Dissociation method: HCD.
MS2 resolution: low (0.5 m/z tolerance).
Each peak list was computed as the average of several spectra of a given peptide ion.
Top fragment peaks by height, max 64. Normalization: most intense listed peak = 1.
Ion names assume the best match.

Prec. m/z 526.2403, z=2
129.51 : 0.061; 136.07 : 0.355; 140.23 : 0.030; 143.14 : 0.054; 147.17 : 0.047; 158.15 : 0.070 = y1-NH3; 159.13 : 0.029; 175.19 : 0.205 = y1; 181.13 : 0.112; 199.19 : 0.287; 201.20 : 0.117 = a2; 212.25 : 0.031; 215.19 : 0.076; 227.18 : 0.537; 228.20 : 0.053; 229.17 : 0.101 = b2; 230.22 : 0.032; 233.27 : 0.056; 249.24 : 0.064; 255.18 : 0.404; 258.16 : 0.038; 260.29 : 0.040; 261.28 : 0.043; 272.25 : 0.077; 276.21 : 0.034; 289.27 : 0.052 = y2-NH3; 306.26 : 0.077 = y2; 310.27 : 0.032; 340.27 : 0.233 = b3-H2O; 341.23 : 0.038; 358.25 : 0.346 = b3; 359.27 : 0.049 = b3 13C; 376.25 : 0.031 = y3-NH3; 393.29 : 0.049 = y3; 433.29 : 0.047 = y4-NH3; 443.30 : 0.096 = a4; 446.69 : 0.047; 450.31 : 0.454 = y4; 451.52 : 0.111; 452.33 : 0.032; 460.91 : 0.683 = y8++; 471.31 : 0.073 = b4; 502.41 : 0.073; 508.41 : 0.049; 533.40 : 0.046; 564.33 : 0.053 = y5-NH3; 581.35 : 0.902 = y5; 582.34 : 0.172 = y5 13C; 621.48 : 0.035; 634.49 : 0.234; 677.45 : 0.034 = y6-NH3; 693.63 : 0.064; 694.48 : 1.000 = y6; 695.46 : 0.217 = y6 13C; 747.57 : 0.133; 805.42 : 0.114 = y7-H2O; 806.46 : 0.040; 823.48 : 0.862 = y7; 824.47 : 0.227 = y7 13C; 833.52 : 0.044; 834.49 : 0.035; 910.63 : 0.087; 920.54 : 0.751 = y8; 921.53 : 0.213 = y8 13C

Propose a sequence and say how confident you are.
MPEIMGSMR [99%]

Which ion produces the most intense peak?
For m/z 694.48, the assignment is y6: the last 6 residues (IMGSMR), charge 1+.

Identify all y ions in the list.
y1, y2, y3, y4, y5, y6, y7 and y8.

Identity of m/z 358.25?
What appears at m/z 358.25 is b3, namely the first 3 residues (MPE), charge 1+.

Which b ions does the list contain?
b2, b3 and b4.